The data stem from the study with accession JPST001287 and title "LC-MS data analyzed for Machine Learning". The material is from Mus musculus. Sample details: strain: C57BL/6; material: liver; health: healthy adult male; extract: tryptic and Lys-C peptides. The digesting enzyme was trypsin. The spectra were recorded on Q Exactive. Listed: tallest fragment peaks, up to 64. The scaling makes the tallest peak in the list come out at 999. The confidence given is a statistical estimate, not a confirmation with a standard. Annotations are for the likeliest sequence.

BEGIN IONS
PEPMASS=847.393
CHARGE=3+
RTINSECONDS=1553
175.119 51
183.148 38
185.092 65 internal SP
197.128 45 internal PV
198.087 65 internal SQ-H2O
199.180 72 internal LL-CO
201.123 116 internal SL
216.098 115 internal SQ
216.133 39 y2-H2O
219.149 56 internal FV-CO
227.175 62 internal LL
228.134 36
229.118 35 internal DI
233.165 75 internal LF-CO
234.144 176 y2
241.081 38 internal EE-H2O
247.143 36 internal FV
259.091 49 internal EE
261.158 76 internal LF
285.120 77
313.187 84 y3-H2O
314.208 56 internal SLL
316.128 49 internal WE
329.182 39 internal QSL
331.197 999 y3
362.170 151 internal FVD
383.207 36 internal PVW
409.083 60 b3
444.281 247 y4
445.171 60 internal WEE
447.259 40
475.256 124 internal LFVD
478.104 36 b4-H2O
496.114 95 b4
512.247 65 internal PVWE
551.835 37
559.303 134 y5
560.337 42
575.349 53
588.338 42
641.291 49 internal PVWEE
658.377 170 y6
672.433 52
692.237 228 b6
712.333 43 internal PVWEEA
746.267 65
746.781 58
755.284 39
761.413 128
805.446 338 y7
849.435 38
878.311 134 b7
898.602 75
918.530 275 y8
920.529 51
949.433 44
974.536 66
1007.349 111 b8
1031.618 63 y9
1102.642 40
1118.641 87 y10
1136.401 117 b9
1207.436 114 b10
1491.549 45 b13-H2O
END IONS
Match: C[Cysteinyl]GESPVWEEASQSLLFVDIPSK (highly likely, 85%)
Formula: C111H170N26O38S2
Share of listed intensity explained: 83%
Bonds covered: 16 of 21
Protein: Regucalcin (Rgn, Q64374)
Organism: Mus musculus